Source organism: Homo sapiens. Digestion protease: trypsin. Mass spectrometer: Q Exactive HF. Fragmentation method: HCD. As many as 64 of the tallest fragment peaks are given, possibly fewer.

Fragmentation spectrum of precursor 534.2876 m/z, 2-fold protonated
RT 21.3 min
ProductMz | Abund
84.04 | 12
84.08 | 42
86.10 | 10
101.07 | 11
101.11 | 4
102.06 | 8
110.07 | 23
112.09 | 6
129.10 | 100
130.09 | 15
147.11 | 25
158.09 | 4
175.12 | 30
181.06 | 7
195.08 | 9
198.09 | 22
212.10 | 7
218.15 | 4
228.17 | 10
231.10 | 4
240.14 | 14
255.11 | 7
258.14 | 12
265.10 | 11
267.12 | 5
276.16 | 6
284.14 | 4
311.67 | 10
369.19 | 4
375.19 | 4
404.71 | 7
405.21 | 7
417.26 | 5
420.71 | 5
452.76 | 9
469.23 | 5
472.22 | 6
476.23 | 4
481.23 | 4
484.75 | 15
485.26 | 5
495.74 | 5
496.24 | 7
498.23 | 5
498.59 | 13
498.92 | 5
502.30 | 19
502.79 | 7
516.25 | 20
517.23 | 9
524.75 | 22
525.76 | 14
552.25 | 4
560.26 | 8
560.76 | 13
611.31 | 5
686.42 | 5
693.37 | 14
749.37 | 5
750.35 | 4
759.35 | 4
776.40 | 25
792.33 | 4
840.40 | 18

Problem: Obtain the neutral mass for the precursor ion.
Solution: Neutral mass = 2 × (m/z − 1.00728) = 1066.561 Da.

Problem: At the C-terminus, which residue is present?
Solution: Arginine, i.e. R.

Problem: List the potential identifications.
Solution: VKM[Oxidation]FENKR
Confidence: near certain

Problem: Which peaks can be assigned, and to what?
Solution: {"Imm-K-NH3": 84.08, "y1": 175.12, "y6-CH4SO": 776.40, "y6": 840.40, "y7(2+)": 484.75, "y5": 693.37, "Imm-E-H2O": 84.04, "b2": 228.17, "y7-CH4SO(2+)": 452.76, "Imm-E": 102.06, "Imm-R-NH3": 112.09, "y6(2+)": 420.71, "y3": 417.26, "Imm-K": 101.11, "y1-NH3": 158.09}

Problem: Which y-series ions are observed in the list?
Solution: y1, y3, y5, y6 and y7.

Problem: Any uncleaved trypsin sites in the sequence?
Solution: The number of missed sites is 2: after K2 and K7.